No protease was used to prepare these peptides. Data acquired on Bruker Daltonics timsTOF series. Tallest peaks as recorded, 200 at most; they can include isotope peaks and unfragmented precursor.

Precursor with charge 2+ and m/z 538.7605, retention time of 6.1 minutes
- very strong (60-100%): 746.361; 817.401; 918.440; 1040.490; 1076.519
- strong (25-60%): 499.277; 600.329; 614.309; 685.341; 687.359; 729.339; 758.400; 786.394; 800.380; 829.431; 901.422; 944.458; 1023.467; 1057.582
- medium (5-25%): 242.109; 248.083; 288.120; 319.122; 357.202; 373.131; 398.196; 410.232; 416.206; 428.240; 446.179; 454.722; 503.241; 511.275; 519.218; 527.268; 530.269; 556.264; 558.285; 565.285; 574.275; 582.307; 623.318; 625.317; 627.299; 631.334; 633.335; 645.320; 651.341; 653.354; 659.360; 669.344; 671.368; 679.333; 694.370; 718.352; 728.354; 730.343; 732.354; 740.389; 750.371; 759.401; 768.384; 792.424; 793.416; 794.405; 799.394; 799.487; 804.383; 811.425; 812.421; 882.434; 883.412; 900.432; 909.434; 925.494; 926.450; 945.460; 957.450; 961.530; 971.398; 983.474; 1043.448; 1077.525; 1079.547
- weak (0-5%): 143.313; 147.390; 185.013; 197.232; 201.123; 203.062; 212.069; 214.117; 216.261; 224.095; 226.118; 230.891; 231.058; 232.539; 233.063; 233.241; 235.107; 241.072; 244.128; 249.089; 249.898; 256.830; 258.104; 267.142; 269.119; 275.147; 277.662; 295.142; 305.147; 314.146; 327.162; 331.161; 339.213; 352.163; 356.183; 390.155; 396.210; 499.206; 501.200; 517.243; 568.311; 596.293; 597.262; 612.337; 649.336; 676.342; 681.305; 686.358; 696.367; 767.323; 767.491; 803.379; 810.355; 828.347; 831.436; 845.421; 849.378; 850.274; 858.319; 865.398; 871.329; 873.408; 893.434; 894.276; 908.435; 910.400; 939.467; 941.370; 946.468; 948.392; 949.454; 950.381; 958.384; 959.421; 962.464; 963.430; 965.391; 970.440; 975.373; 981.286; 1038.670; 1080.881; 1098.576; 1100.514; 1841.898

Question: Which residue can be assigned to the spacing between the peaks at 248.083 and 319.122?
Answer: They sit 71.039 apart, and that matches alanine (A) (residue mass 71.037).

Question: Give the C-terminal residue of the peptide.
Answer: Asparagine [N].

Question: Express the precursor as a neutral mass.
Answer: By the relation M = (m/z − 1.00728) × 2, M is 1075.506 Da.

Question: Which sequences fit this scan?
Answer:
#1 GTTADKIAADN (confidence 99%)

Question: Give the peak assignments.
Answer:
746.361,y7
817.401,y8
1076.519,p
918.440,y9
944.458,b10
758.400,b8
687.359,b7
729.339,y7-NH3
829.431,b9
901.422,y9-NH3
800.380,y8-NH3
614.309,y6-NH3
574.275,b6
428.240,int ADKI
900.432,y9-H2O
740.389,b8-H2O
631.334,y6
730.343,y7-NH3 iso1
669.344,b7-H2O
242.109,b3-H2O
1077.525,p iso1
728.354,y7-H2O
659.360,a7
556.264,b6-H2O
319.122,y3
248.083,y2
503.241,y5
926.450,b10-H2O
446.179,b5
799.394,y8-H2O
945.460,b10 iso1
288.120,int TAD
416.206,int TADK
811.425,b9-H2O
759.401,b8 iso1
373.131,y4-NH3
331.161,b4
390.155,y4
258.104,int AAD
946.468,b10 iso2
249.089,y2 iso1
244.128,int DK
231.058,y2-NH3

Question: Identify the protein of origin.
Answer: Immunoglobulin G-binding protein A (spa, P38507, Staphylococcus aureus), residues 431 to 441.